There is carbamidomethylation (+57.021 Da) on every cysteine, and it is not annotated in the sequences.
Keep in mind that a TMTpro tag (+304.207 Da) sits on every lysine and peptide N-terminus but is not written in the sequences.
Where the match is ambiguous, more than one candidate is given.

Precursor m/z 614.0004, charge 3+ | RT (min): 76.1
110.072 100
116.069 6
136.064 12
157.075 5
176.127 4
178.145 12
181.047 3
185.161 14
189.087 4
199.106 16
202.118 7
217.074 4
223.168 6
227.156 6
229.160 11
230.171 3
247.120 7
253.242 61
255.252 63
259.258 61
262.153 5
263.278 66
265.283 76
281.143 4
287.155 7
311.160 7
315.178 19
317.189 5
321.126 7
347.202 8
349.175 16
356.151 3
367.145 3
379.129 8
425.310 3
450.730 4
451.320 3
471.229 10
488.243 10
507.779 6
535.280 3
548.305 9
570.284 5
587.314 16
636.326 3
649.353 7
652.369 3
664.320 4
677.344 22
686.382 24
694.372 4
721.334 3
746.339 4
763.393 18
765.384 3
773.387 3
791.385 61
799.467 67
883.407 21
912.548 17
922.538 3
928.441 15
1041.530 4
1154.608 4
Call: ENENHILVVPESR
Match confidence: 99%
Lower-ranked matches: -
Mods: only the fixed ones; Molecular formula: C73[13C]7H131N21[15N]2O26; Calculated mass: 1838.9811 Da; Mass error: -0.9 ppm; Matched intensity: 39%; Cleavages seen: 9 of 12; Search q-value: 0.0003; Measured neutral mass: 1838.979 Da; Order not shown by the fragments: E1-N2, P10-E11, S12-R13
Peaks accounted for: {"immonium H": 110.072, "y2": 262.153, "internal ILVV": 425.310, "y4": 488.243, "b2": 548.305, "y5-NH3": 570.284, "y5": 587.314, "a3": 649.353, "b3": 677.344, "y6": 686.382, "a4": 763.393, "b4-H2O": 773.387, "b4": 791.385, "y7": 799.467, "y8": 912.548, "b5": 928.441, "b6": 1041.530, "b7": 1154.608}

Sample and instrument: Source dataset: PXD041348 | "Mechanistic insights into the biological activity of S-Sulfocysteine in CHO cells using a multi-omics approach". Species sampled: Cricetulus griseus. Cleaved with trypsin. The mass spectrometer was timsTOF Pro.